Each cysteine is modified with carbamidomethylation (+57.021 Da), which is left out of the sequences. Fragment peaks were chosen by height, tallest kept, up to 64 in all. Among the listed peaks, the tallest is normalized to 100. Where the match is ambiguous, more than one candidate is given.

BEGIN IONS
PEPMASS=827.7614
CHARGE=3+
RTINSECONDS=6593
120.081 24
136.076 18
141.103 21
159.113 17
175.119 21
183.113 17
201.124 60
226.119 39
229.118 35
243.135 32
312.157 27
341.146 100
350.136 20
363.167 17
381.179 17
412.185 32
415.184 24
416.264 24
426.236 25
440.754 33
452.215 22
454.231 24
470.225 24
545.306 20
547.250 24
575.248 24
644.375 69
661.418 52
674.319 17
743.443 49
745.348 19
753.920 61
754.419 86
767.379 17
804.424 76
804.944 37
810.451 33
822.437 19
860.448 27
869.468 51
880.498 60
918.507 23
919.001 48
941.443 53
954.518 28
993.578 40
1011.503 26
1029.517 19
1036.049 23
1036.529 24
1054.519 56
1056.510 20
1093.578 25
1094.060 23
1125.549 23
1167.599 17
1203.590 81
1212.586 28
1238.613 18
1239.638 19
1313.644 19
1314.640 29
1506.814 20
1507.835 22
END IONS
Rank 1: APGADYAVETPTTDVLHVVEAIGR, very high
Mods: none; Theoretical neutral mass: 2480.2547 Da; Matched intensity: 43%; Cleavages seen: 13 of 23
Ions assigned: 136.076: Y immonium; 141.103: a2; 175.119: y1; 226.119: b3; 341.146: internal PGAD; 350.136: internal ADY; 412.185: b5; 415.184: internal PTTD; 416.264: y4; 440.754: y8^2+; 545.306: y5; 547.250: a6; 575.248: b6; 644.375: y6; 743.443: y7; 745.348: b8; 753.920: y14^2+; 754.419: y14^2+ 13C; 860.448: y16-NH3^2+; 880.498: y8; 918.507: y17^2+; 919.001: y17^2+ 13C; 993.578: y9; 1506.814: y14

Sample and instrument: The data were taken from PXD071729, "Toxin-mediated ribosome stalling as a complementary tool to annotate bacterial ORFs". The origin of the sample is Mycobacterium tuberculosis H37Rv. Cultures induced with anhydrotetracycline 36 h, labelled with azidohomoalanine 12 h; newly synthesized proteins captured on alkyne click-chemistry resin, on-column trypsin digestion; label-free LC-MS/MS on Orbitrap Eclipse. Protease: trypsin. MS instrument: Orbitrap Eclipse.